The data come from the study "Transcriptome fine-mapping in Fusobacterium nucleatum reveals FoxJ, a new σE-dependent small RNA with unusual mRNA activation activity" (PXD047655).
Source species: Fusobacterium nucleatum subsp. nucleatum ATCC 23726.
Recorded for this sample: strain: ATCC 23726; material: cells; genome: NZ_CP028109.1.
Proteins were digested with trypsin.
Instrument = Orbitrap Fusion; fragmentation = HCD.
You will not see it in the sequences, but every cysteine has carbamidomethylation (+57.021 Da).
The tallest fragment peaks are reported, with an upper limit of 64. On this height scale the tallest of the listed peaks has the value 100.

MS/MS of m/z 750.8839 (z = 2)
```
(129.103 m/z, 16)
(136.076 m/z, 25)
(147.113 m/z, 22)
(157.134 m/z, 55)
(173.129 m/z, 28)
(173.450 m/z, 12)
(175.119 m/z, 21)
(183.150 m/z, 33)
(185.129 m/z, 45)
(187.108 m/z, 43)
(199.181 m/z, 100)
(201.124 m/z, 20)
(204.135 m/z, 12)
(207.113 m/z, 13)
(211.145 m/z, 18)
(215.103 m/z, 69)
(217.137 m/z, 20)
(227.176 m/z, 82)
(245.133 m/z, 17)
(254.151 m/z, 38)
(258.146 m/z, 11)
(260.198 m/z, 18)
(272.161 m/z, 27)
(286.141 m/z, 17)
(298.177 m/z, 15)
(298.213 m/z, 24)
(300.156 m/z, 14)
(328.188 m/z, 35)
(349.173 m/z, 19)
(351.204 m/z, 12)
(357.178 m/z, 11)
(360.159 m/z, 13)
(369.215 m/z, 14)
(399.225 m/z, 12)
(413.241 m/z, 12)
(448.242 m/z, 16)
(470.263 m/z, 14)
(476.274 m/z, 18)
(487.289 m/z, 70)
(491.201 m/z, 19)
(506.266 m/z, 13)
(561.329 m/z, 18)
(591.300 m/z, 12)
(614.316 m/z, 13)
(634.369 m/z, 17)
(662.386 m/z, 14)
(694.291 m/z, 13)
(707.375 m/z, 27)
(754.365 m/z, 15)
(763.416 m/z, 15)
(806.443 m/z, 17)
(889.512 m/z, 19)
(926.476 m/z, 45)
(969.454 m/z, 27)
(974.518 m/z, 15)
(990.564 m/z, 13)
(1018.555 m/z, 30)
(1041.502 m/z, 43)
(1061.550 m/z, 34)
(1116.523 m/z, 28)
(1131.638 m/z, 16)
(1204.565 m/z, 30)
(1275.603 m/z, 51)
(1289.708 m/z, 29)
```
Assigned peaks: 147.113 is y1 +K, 476.274 is y4 +SLE, 591.300 is y5 +D, 754.365 is y6 +Y, 969.454 is y8 +SQ, 1116.523 is y9 +F, 185.129 is b2 +AL, 272.161 is b3 +S, 129.103 is y1-H2O, 258.146 is y2-H2O, 254.151 is b3-H2O, 157.134 is a2, 136.076 is Imm-Y
Likeliest peptide: ALSIFSQYDSLEK (prob. 0.99)
PTMs: none
Chemical formula: C68H105N15O23
Protein: DNA polymerase I (polA, D5RBN6)
Taxon: Fusobacterium nucleatum
Observed mass: 1499.753 Da
Probable co-eluting peptide: ILAYDYENFVVR (2+), giving 175.119 is y1, 227.176 is b2, 298.213 is b3, 634.369 is y5, 763.416 is y6, 926.476 is y7, 1041.502 is y8, 1204.565 is y9, 1275.603 is y10